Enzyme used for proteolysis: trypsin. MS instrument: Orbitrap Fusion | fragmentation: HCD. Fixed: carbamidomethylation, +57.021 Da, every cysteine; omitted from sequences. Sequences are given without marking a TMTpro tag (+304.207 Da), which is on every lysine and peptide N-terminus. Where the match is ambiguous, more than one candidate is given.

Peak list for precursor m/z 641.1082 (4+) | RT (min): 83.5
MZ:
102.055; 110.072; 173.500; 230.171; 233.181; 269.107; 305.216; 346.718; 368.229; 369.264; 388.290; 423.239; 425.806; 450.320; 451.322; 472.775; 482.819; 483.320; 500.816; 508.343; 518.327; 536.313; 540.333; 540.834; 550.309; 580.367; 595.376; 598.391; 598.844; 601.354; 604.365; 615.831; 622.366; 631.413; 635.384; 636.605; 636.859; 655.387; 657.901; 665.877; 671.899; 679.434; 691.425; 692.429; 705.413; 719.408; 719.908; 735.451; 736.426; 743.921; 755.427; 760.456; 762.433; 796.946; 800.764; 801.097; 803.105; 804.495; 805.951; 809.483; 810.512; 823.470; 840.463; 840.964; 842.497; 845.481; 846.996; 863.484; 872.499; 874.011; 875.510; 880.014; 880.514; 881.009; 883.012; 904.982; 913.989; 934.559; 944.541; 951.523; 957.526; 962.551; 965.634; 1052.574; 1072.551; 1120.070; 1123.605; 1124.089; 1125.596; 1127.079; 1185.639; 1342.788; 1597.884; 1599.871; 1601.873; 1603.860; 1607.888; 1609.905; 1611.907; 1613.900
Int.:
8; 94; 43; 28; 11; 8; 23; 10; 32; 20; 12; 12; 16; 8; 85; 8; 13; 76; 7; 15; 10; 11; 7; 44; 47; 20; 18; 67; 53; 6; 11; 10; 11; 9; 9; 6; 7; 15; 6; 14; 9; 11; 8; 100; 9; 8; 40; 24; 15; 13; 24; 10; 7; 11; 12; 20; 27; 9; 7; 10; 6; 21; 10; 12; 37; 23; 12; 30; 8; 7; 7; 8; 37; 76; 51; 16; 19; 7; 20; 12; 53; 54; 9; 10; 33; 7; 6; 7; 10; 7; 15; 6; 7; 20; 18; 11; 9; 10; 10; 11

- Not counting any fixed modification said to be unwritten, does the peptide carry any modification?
  No, none to report.

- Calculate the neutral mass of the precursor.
  In daltons, 2560.404, from (m/z − 1.00728) × 4.

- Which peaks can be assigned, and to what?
  451.322 [y1] | 598.391 [y2] | 735.451 [y3] | 368.229 [y3++] | 951.523 [y5] | 1052.574 [y6] | 1123.605 [y7] | 598.844 [b5++] | 655.387 [b6++] | 719.908 [b7++] | 755.427 [b8++] | 805.951 [b9++] | 913.989 [b11++] | 796.946 [b9-H2O++] | 840.463 [b10-H2O++] | 904.982 [b11-H2O++] | 636.605 [precursor-H2O++++] | 636.859 [precursor-NH3++++] | 102.055 [E immonium] | 110.072 [H immonium] | 305.216 [tag ion] | 840.964 [b10-H2O++ isotope]

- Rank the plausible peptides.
  NKTEDLEATSEHFK
Certainty: very high